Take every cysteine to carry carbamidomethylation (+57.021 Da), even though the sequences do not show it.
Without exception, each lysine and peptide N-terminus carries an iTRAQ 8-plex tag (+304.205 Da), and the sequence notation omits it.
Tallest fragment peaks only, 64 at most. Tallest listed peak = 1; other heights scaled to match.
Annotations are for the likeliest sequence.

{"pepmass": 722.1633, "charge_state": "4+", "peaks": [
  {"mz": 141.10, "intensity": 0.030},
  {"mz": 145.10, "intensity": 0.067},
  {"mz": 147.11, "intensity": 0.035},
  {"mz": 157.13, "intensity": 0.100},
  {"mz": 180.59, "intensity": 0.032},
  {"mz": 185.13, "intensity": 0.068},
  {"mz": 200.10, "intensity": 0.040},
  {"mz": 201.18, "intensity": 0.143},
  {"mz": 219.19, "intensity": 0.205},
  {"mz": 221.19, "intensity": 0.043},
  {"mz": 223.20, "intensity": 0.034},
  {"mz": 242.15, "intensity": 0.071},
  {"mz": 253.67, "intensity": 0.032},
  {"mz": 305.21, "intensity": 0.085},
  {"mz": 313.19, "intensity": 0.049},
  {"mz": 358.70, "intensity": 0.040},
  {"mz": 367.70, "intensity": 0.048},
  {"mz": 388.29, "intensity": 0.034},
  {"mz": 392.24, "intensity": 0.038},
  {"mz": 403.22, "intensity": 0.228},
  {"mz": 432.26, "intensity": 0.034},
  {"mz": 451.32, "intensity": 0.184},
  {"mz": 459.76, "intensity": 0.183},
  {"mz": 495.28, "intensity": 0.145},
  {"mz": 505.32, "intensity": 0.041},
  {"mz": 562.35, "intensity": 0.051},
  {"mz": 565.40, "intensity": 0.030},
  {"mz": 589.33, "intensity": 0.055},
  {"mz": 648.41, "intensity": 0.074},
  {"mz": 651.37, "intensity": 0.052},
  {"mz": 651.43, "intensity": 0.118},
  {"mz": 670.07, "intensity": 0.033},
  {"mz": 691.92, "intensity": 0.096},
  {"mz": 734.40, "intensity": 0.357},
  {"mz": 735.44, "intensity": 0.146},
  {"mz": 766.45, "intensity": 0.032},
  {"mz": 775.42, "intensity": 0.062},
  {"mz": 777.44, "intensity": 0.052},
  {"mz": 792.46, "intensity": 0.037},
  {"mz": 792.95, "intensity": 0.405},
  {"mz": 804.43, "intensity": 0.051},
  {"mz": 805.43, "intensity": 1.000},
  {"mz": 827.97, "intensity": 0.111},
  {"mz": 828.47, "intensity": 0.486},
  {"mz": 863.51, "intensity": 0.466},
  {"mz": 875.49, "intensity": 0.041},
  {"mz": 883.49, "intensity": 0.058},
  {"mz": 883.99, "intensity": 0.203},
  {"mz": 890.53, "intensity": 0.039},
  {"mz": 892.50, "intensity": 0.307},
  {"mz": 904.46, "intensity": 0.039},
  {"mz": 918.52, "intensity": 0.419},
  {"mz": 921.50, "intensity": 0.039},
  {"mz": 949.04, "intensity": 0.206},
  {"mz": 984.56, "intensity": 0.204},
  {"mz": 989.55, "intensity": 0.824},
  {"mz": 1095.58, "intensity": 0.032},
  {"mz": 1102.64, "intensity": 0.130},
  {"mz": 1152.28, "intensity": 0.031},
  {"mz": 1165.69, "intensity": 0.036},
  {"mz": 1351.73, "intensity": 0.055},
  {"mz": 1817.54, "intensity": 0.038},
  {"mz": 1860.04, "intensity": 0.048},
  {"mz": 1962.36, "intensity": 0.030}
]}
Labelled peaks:
157.13,AI-CO internal
185.13,AI internal
200.10,QA internal
242.15,IQ internal
305.21,tag ion
313.19,AIQ internal
392.24,b1
432.26,y5++
451.32,y1
505.32,b2
562.35,b3
648.41,y6++
651.43,y3
691.92,y7++
734.40,b5
735.44,y8++
766.45,y4
777.44,a6
792.95,y9++
805.43,b6
828.47,y10++
863.51,y5
883.49,y11-H2O++
883.99,y11-NH3++
890.53,a7
892.50,y11++
918.52,b7
949.04,y12++
984.56,y13++
989.55,b8
1102.64,b9
Leading candidate: SLGGDAIAIQADSSKPDSIK, 99%
Modified residues: only the fixed ones | Monoisotopic mass: 2884.6274 Da | Intensity explained: 75% | Backbone bonds with an ion: 17 of 19

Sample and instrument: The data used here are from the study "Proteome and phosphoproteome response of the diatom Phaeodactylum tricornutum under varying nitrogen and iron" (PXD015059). Biological source: Phaeodactylum tricornutum. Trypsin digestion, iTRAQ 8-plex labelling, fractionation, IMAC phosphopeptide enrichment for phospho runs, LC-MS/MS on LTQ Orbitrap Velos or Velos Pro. The sample: material: cells; fraction: fraction 3. Spectra were acquired on LTQ Orbitrap Velos.